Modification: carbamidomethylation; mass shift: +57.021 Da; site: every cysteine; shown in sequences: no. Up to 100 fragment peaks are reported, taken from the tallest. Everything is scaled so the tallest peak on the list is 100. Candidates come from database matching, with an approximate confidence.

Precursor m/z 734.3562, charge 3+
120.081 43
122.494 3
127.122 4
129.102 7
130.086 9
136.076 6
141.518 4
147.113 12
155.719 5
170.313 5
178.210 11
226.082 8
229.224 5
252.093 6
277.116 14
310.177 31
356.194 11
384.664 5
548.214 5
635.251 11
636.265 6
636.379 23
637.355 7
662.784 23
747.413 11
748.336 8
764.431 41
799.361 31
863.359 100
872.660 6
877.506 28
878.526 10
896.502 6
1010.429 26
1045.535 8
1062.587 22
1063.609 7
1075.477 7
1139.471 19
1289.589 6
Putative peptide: ERM[Oxidation]DSIDFENALQNLVYK
Probability correct: 99%
Also possible: -
Mods: oxidation on M3
Formula: C95H149N25O33S
Intensity explained: 79%
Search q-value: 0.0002
Protein: Tyrosine-protein kinase receptor (LOC113501838, A0A7E5WE26)
Residues: 757-774
Protein's organism: Trichoplusia ni
Measured neutral mass: 2200.047 Da
Stretches of unproven order: E1-D4, N10-A11, N14-V16
Assigned peaks:
| m/z | ion |
|---|---|
| 863.359 | b7 |
| 120.081 | imm F |
| 764.431 | y6 |
| 310.177 | y2 |
| 799.361 | b7-CH4SO |
| 877.506 | y7 |
| 1010.429 | b8 |
| 636.379 | y5 |
| 662.784 | b11^2 |
| 1062.587 | y9 |
| 1139.471 | b9 |
| 147.113 | y1 |
| 356.194 | LQN internal |
| 747.413 | y6-NH3 |
| 635.251 | b5 |
| 130.086 | y1-NH3 |
| 748.336 | b6 |
| 1075.477 | b9-CH4SO |
| 129.102 | y1-H2O |
| 136.076 | imm Y |
| 548.214 | b4 |

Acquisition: Species listed for the study: Spodoptera frugiperda and Trichoplusia ni. The sample: strain: High Five; material: cells; extract: tryptic peptides, high pH reversed-phase prefractionated; method: MaxQuant Andromeda peak list, HCD FTMS. The sample was digested using trypsin. These are deconvoluted peaks, so an ion of higher charge, the precursor included, can appear at its 1+ m/z.